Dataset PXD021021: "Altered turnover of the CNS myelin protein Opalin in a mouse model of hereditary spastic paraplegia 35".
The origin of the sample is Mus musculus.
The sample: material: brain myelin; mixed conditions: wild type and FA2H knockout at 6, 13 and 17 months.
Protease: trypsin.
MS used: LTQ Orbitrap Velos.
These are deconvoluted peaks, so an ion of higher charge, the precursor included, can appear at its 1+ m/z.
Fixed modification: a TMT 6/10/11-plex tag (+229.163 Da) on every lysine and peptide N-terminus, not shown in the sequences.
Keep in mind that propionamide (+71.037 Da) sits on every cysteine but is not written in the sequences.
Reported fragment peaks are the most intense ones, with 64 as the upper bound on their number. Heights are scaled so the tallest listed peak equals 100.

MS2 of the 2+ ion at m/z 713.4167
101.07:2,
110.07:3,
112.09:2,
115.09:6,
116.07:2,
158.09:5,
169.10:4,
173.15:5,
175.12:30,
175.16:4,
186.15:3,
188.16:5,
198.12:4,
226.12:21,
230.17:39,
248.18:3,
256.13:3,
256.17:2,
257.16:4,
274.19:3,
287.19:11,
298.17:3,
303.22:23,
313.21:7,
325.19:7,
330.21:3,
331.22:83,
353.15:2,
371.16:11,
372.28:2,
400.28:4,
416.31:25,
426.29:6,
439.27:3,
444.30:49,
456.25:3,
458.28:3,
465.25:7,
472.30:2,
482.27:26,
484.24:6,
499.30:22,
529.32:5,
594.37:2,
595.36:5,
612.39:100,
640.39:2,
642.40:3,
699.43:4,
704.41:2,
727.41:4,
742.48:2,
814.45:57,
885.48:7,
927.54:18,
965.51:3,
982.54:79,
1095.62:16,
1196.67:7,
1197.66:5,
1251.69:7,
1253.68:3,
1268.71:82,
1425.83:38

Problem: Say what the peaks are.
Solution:
101.07 → Imm-Q
112.09 → Imm-R-NH3
158.09 → y1-NH3
169.10 → int(PA)
175.12 → y1
198.12 → int(PQ-CO)
226.12 → int(PQ)
230.17 → whole tag
256.13 → int(PAS)
257.16 → y2-NH3
274.19 → y2
303.22 → a1
325.19 → int(PQV)
331.22 → b1
371.16 → int(PASD)
416.31 → a2
426.29 → b2-H2O
444.30 → b2
482.27 → y4-NH3
484.24 → int(PASDL)
499.30 → y4
595.36 → y5-NH3
699.43 → b5
704.41 → parent-H2O²⁺
727.41 → y6
814.45 → b6
885.48 → y8
927.54 → b7
965.51 → y9-NH3
982.54 → y9
1095.62 → y10
1425.83 → parent

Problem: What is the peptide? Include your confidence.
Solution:
- TIPASDLPQVR [95%]

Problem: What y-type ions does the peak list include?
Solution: y1, y2, y4, y6, y8, y9 and y10.

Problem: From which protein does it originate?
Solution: Unconventional myosin-Id (Myo1d, Q5SYD0), residues 791 to 801.